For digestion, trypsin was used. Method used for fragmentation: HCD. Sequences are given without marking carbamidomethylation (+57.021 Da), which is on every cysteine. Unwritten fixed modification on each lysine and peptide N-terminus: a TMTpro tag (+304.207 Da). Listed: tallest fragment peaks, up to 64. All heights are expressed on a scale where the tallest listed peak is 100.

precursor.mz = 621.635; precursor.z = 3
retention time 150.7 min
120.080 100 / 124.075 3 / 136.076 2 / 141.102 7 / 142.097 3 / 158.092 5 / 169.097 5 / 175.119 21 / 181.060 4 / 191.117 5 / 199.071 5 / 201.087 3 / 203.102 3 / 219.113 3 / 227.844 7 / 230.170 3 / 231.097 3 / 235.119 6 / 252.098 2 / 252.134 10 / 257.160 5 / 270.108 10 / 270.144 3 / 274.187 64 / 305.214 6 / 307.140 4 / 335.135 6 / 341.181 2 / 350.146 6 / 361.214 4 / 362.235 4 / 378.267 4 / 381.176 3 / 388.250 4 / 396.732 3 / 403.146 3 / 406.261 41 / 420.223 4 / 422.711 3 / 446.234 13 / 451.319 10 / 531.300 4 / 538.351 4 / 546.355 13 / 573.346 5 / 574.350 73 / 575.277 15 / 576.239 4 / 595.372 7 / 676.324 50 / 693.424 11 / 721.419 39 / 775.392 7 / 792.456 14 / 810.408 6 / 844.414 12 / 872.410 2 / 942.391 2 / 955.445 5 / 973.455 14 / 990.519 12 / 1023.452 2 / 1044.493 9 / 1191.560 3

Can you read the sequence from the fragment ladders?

Charge 3+ and m/z 621.635 put the neutral mass of the precursor at 1861.883 Da.

y series read C-terminus first; origin at water plus a proton (19.018):
y1 175.119: +156.101 = R
y2 274.187: +99.068 = V
y4 446.234: +172.047 = possibly D + G (order not shown)
y5 575.277: +129.043 = E
y6 676.324: +101.047 = T
y7 775.392: +99.068 = V
y8 942.391: +166.999 = S(+79.97)
How far from the last y ion to MH+? 920.50 = an unread stretch

The b ladder begins at 1.007 (a proton) and is read from the N-terminus:
b1 406.261: +405.254 = T with the terminal +304.21
b3 574.350: +168.089 = possibly A + P (order not shown)
b4 721.419: +147.069 = F
b5 792.456: +71.037 = A

The complement of y 942.391 lies 129.05 from b 792.456: E

What the steps support is T[168.089]FAES[Phospho]VTE[172.047]VR; they leave the rest open.

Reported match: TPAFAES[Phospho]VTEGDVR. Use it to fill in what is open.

168.089 = PA (calculated 168.090)
172.047 = GD (calculated 172.048)
Whole peptide: calculated 1861.878 Da, measured 1861.883.

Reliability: firm, 99%
Ions assigned:
120.08 → imm(F)
141.10 → internal-PA-CO
158.09 → y1-NH3+
169.10 → internal-PA
175.12 → y1+
191.12 → internal-AF-CO
201.09 → internal-AE
203.10 → internal-TE-CO
219.11 → internal-AF
231.10 → internal-TE
257.16 → y2-NH3+
274.19 → y2+
305.21 → intact tag
378.27 → a1+
403.15 → internal-TEGD
406.26 → b1+
422.71 → y8-H3PO4++
446.23 → y4+
546.36 → a3+
574.35 → b3+
575.28 → y5+
676.32 → y6+
693.42 → a4+
721.42 → b4+
775.39 → y7+
792.46 → b5+
844.41 → y8-H3PO4+
942.39 → y8+
973.46 → y9-H3PO4+
990.52 → b7-H3PO4+
1044.49 → y10-H3PO4+
1191.56 → y11-H3PO4+